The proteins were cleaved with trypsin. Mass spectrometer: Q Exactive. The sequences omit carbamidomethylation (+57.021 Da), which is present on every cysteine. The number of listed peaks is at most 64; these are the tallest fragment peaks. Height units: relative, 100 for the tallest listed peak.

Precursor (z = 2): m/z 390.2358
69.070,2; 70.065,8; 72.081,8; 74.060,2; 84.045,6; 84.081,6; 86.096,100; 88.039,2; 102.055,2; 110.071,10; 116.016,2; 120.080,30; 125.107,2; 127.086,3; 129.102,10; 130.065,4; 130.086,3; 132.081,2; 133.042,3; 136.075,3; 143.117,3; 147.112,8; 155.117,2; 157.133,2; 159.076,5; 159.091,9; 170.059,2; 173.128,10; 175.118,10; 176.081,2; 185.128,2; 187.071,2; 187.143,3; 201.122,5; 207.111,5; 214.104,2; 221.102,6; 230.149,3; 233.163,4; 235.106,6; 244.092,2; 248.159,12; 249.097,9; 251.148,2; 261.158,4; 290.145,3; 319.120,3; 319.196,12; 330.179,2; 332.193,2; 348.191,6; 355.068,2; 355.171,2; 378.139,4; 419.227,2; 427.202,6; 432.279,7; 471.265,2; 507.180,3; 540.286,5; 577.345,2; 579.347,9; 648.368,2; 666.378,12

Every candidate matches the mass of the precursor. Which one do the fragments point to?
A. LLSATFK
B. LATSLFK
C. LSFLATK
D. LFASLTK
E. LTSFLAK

Answer C: LSFLATK. Match counts for b and y ions: 2 for A, 3 for B, 8 for C, 6 for D and 2 for E.

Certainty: 99%
Explained peaks: 74.060 [Imm-T], 84.081 [Imm-K-NH3], 86.096 [Imm-L/I], 120.080 [Imm-F], 129.102 [y1-H2O], 130.086 [y1-NH3], 147.112 [y1], 157.133 [int. LA-CO], 173.128 [a2], 185.128 [int. LA], 201.122 [b2], 207.111 [int. SF-CO], 230.149 [y2-H2O], 233.163 [int. FL-CO], 235.106 [int. SF], 248.159 [y2], 261.158 [int. FL], 319.196 [y3], 330.179 [b3-H2O], 332.193 [int. FLA], 348.191 [b3], 419.227 [int. SFLA], 432.279 [y4], 579.347 [y5], 648.368 [y6-H2O], 666.378 [y6]